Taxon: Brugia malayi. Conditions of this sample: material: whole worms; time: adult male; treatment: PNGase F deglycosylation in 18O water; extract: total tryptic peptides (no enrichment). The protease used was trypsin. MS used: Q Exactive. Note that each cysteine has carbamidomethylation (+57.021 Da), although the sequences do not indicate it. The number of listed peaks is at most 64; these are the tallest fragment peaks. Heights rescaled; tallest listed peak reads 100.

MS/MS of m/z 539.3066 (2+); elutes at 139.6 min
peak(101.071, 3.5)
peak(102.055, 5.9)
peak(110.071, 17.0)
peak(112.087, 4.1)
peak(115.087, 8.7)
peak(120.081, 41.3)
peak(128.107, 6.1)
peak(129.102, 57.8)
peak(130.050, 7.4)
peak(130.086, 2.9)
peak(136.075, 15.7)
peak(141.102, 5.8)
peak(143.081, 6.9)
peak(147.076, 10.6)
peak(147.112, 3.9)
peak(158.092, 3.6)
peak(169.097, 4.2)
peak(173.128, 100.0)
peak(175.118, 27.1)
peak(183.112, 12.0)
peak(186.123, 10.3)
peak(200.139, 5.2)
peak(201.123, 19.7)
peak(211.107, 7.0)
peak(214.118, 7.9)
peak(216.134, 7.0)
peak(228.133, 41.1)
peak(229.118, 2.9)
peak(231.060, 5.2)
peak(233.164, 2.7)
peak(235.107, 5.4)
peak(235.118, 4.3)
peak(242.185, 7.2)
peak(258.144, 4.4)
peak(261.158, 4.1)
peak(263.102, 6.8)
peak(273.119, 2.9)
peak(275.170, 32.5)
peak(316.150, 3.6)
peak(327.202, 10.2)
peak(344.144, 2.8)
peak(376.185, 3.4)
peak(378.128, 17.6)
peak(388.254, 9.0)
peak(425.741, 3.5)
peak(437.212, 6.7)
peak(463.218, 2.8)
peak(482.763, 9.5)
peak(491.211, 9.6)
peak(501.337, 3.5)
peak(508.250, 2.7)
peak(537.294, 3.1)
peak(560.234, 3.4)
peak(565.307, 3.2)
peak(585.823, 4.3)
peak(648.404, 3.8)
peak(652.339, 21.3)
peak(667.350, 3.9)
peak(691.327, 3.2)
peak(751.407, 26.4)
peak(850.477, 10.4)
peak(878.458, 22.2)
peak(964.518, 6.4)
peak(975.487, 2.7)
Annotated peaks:
y1 +R	175.118
y3 +FD	437.212
y4 +K	565.307
y5 +S	652.339
y6 +V	751.407
y7 +V	850.477
y7^2	425.741
y8 +N	964.518
y8^2	482.763
b2 +IN	228.133
b3 +V	327.202
y1-NH3	158.092
y2-NH3	273.119
b2-NH3	211.107
a2	200.139
imm. R-NH3	112.087
imm. F	120.081
What it could be:
  INVVSKFDR (near certain)
PTMs: none
Theoretical neutral mass: 1076.5978 Da
Bonds covered: 7 of 8
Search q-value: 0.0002